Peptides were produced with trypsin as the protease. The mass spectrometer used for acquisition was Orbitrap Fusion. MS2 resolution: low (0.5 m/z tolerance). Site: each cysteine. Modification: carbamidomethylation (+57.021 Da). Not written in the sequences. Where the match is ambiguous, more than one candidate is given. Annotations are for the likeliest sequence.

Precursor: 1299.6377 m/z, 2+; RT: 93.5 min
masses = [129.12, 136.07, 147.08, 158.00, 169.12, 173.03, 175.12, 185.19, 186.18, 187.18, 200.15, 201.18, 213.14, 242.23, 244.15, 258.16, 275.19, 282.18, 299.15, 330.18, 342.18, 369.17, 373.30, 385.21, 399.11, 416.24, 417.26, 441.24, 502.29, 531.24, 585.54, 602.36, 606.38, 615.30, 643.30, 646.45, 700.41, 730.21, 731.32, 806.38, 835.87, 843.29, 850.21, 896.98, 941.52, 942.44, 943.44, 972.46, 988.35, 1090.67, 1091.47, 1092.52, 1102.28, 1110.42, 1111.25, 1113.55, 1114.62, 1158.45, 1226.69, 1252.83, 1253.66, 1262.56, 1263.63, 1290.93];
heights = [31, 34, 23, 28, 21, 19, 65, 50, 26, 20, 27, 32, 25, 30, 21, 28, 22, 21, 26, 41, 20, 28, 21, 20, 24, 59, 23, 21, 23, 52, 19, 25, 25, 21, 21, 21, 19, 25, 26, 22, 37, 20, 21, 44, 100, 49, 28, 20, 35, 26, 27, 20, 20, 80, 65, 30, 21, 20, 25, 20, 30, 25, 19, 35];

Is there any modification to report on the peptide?
Modifications to report: none.

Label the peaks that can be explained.
| m/z | ion |
|---|---|
| 175.12 | y1 +R |
| 416.24 | y4 +ALG |
| 531.24 | y5 +D |
| 602.36 | y6 +A |
| 731.32 | y7 +E |
| 941.52 | y9 +PI |
| 1113.55 | y11 +GD |
| 1226.69 | y12 +L |
| 896.98 | y18^2 |
| 330.18 | b3 +DVD |
| 606.38 | b5 +YI |
| 806.38 | b7 +EA |
| 943.44 | b8 +H |
| 1158.45 | b11 +GTG |
| 158.00 | y1-NH3 |
| 972.46 | a9 |
| 1290.93 | prec-H2O^2 |
| 136.07 | imm Y |
| 417.26 | y4 isotope |
| 942.44 | y9 isotope |
| 1114.62 | y11 isotope |

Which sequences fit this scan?
1. DVDYIEAHGTGTILGDPIEADALGR (confidence 0.99)

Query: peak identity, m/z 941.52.
It is y9 at m/z 941.52: the last 9 residues (PIEADALGR), charge 1+.